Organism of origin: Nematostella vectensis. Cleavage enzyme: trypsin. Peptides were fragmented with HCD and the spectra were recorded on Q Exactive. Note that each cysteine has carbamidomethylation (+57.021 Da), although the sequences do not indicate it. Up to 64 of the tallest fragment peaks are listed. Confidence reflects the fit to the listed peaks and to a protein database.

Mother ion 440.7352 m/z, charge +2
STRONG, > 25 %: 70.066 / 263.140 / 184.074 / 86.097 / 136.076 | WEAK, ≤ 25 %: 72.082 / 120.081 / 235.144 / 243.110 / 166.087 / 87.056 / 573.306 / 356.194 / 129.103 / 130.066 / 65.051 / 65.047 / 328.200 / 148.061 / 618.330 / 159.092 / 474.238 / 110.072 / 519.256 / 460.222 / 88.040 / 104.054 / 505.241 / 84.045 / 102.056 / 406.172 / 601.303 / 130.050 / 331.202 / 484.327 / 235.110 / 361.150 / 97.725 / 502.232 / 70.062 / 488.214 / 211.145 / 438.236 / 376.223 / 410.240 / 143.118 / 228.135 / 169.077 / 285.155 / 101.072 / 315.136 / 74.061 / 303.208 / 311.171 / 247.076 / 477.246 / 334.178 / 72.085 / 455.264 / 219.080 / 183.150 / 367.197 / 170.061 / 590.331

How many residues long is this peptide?
Number of residues: 8.

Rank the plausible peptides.
VYAGNLPF, probability 85%

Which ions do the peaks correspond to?
70.066 imm(P)
72.082 imm(V)
86.097 imm(L/I)
87.056 imm(N)
120.081 imm(F)
136.076 imm(Y)
166.087 y1
183.150 internal LP-CO
211.145 internal LP
228.135 internal NL
235.110 internal YA
235.144 a2
243.110 internal AGN
263.140 b2
285.155 internal GNL
334.178 b3
356.194 internal AGNL
376.223 y3
406.172 internal YAGN
477.246 a5
488.214 b5-NH3
505.241 b5
590.331 a6
601.303 b6-NH3
618.330 b6

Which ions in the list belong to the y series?
y1 and y3.